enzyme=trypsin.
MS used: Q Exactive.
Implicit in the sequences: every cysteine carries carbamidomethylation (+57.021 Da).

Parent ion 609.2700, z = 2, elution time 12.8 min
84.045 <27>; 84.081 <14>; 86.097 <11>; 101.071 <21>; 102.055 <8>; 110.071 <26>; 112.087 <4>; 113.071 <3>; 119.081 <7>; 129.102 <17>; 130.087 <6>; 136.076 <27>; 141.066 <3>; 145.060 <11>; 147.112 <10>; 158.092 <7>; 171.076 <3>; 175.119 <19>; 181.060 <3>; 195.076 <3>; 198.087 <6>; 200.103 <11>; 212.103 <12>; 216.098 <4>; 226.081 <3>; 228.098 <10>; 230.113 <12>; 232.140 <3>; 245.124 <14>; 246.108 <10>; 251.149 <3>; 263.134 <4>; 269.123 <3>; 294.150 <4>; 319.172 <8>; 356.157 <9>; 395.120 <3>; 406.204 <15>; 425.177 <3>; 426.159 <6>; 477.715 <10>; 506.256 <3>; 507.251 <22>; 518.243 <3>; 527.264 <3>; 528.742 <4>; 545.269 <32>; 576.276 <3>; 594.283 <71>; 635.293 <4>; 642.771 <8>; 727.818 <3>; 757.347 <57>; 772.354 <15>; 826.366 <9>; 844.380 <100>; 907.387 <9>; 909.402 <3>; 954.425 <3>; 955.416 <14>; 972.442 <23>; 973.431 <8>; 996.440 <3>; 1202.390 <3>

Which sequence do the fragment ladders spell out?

The precursor is at m/z 609.2700, its charge is 2+, and its neutral mass is 1216.525 Da.

Reading from the C-terminal end, the y series starts at water plus a proton (19.018):
y1 175.119: +156.101 = R
y2 232.140: +57.021 = G
y3 319.172: +87.032 = S
y4 406.204: +87.032 = S
y5 507.251: +101.047 = T
y6 594.283: +87.032 = S
y7 757.347: +163.064 = Y
y8 844.380: +87.033 = S
y9 972.442: +128.062 = Q
Subtracting the last y ion from MH+: 245.09 = a gap, perhaps M + N

b series, N-terminal residue first, counted from a proton (1.007):
b2 145.060: +144.053 = a gap, perhaps G + S
b3 246.108: +101.048 = T

Reading, N- to C-terminus: <144.053>TQSYSTSSGR (unresolved stretches are given as masses).

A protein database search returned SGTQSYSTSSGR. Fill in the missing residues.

The gap of 144.053 is SG, calculated 144.053.
Calculated mass 1216.532 Da; observed 1216.525 Da.

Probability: 99%
Annotation: 84.045 imm(Q-NH3); 101.071 imm(Q); 112.087 imm(R-NH3); 136.076 imm(Y); 145.060 b2; 158.092 y1-NH3; 175.119 y1; 198.087 int QS-H2O; 212.103 int TQ-H2O; 216.098 int QS; 228.098 b3-H2O; 230.113 int TQ; 232.140 y2; 246.108 b3; 319.172 y3; 356.157 b4-H2O; 406.204 y4; 477.715 y9-H2O++; 507.251 y5; 576.276 y6-H2O; 594.283 y6; 757.347 y7; 826.366 y8-H2O; 844.380 y8; 954.425 y9-H2O; 955.416 y9-NH3; 972.442 y9